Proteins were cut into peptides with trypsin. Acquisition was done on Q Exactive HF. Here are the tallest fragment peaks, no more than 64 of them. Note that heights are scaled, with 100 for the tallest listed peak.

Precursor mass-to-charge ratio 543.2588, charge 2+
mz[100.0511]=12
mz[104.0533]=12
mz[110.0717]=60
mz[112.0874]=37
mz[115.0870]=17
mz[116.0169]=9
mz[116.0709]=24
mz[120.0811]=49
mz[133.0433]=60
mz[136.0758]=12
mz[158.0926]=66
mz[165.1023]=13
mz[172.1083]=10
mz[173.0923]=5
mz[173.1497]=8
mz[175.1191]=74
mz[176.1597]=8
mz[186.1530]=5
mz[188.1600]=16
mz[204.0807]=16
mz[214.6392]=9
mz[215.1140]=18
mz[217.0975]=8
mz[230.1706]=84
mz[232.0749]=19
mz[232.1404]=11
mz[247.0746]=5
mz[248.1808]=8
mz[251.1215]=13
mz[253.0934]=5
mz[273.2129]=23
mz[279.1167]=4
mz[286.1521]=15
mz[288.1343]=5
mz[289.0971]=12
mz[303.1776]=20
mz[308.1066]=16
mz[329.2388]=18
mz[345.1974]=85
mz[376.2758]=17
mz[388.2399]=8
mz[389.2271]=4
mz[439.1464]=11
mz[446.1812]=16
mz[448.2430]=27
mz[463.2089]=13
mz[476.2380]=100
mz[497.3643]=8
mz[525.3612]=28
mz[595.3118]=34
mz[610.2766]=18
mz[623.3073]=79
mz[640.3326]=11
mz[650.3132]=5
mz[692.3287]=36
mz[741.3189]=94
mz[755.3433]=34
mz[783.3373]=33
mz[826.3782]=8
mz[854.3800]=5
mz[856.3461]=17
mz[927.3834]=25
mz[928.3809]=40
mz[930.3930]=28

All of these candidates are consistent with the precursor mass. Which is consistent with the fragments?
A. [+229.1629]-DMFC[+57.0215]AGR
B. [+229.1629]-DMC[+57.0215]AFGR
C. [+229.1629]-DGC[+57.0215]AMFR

Candidate A, [+229.1629]-DMFC[+57.0215]AGR. Counting the matched b and y ions gives 11 for A, 7 for B and 3 for C.

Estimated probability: 99%
Peak identities:
| m/z | ion |
|---|---|
| 104.0533 | M immonium |
| 112.0874 | R-NH3 immonium |
| 120.0811 | F immonium |
| 133.0433 | C(cam) immonium |
| 158.0926 | y1-NH3+ |
| 175.1191 | y1+ |
| 204.0807 | C[+57.0215]A-CO internal |
| 215.1140 | y2-NH3+ |
| 230.1706 | cleaved tag |
| 232.0749 | C[+57.0215]A internal |
| 232.1404 | y2+ |
| 251.1215 | MF-CO internal |
| 279.1167 | MF internal |
| 286.1521 | y3-NH3+ |
| 289.0971 | C[+57.0215]AG internal |
| 303.1776 | y3+ |
| 308.1066 | FC[+57.0215] internal |
| 345.1974 | b1+ |
| 439.1464 | MFC[+57.0215] internal |
| 446.1812 | y4-NH3+ |
| 448.2430 | a2+ |
| 463.2089 | y4+ |
| 476.2380 | b2+ |
| 595.3118 | a3+ |
| 610.2766 | y5+ |
| 623.3073 | b3+ |
| 741.3189 | y6+ |
| 755.3433 | a4+ |
| 783.3373 | b4+ |
| 826.3782 | a5+ |
| 854.3800 | b5+ |